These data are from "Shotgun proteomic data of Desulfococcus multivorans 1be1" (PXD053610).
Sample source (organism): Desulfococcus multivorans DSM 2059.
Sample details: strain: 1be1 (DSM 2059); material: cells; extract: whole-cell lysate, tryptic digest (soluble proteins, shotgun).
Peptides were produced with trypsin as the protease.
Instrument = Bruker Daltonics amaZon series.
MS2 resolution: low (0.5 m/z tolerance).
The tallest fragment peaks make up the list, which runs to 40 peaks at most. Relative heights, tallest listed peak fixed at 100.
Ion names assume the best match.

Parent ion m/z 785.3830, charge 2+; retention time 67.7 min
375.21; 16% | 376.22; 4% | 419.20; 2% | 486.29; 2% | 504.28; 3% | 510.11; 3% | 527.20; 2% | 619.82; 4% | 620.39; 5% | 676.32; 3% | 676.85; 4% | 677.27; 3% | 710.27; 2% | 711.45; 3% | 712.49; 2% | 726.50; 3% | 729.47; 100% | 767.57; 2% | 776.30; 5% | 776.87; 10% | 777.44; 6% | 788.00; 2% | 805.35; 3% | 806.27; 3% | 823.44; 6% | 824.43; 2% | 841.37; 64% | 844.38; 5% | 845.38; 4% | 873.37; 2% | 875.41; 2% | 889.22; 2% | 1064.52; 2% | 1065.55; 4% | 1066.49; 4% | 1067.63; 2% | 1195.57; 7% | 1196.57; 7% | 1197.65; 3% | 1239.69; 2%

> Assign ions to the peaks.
{"375.21": "y3", "376.22": "y3 13C", "419.20": "b4", "486.29": "y4-H2O", "504.28": "y4", "619.82": "y11++", "676.32": "y12++", "711.45": "y6-H2O", "729.47": "y6", "823.44": "b8-H2O", "824.43": "b8-H2O 13C", "841.37": "b8", "844.38": "y7", "1064.52": "y9", "1066.49": "b10", "1067.63": "b10 13C", "1195.57": "b11"}

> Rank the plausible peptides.
AFISSGYDPKEPMK (high)

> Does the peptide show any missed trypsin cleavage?
The peptide has 1, after K10.

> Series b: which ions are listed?
b4, b8, b10 and b11.

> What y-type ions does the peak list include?
y3, y4, y6, y7, y9, y11 and y12.

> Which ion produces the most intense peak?
The m/z 729.47 peak is y6, meaning the last 6 residues (PKEPMK), charge 1+.